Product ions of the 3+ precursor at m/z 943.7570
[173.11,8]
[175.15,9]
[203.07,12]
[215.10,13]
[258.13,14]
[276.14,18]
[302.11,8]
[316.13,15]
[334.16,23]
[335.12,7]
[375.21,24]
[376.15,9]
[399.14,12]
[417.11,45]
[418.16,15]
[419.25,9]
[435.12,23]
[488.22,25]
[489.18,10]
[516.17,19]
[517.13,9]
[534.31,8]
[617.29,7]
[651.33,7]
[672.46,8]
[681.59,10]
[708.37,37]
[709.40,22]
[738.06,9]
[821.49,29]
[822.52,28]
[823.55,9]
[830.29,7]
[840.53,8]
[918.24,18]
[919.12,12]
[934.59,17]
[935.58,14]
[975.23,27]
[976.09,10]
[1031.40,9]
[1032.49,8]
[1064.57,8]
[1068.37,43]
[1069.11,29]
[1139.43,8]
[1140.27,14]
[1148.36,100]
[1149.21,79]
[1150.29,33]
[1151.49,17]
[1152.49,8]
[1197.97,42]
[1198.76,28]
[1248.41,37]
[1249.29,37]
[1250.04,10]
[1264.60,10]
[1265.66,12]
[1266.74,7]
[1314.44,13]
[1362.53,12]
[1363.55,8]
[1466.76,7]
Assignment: DSMTVC[Carbamidomethyl]WN[Deamidated]RPDSDGGSEIIGYIVEK
Probability correct: 30%
Fragment ions: 175.15: a(2), 203.07: b(2), 258.13: y(2)-H2O, 276.14: y(2), 316.13: b(3)-H2O, 334.16: b(3), 375.21: y(3), 376.15: y(3) isotope, 417.11: b(4)-H2O, 418.16: b(4)-H2O isotope, 435.12: b(4), 488.22: y(4), 489.18: y(4) isotope, 516.17: b(5)-H2O, 517.13: b(5)-H2O isotope, 534.31: b(5), 651.33: y(5), 708.37: y(6), 821.49: y(7), 918.24: y(17) 2+, 934.59: y(8), 1068.37: y(19) 2+, 1139.43: y(20)-H2O 2+, 1148.36: y(20) 2+, 1197.97: y(21) 2+, 1248.41: b(10) or y(22) 2+, 1264.60: y(12), 1314.44: y(23) 2+, 1466.76: y(14)

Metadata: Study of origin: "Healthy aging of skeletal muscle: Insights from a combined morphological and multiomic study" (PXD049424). Organism: Homo sapiens. Recorded for this sample: material: skeletal muscle biopsy; clinical group: healthy (no neuromuscular disorder); extract: whole tissue protein lysate, tryptic digest. Protein cleavage by trypsin. Instrument: Orbitrap Fusion Lumos (fragmentation by HCD). Fragment tolerance: 0.5 m/z.